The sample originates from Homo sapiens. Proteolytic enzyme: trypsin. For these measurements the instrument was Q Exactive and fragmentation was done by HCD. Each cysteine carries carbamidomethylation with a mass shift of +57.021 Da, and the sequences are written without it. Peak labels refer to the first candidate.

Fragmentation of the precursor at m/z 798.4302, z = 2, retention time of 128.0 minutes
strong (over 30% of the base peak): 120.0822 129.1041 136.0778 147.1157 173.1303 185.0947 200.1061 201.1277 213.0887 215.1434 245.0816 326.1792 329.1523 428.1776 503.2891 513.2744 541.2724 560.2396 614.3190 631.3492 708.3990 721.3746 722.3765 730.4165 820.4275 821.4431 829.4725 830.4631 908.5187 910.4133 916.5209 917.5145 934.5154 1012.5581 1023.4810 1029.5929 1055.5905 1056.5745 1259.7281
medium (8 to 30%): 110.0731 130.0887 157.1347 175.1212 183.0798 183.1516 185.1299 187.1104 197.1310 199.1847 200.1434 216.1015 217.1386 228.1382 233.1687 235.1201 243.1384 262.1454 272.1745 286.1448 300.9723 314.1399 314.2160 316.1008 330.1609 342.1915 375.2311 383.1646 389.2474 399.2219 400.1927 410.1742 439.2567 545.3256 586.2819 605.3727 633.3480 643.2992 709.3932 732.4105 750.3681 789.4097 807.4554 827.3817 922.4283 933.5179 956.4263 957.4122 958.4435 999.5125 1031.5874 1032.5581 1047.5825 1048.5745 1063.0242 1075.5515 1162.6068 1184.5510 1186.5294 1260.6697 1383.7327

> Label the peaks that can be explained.
147.1157 = y1, 262.1454 = y2, 375.2311 = y3, 545.3256 = y5, 708.3990 = y6, 807.4554 = y7, 908.5187 = y8, 1055.5905 = y9, 1383.7327 = y12, 213.0887 = b2, 314.1399 = b3, 428.1776 = b4, 541.2724 = b5, 129.1041 = y1-H2O, 130.0887 = y1-NH3, 633.3480 = y11-NH3^2, 410.1742 = b4-H2O, 185.0947 = a2, 286.1448 = a3, 513.2744 = a5, 789.4097 = prec-H2O^2, 120.0822 = imm F, 136.0778 = imm Y

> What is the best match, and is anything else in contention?
  PDTNIFTVYGLLDK [near certain, 99%]

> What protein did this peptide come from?
Melanotransferrin (MELTF, P08582), residues 631 to 644.

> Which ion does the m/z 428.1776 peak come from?
Assignment for m/z 428.1776: b4, i.e. the first 4 residues (PDTN), charge 1+.

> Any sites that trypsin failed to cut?
Zero.

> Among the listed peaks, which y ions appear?
y1, y2, y3, y5, y6, y7, y8, y9 and y12.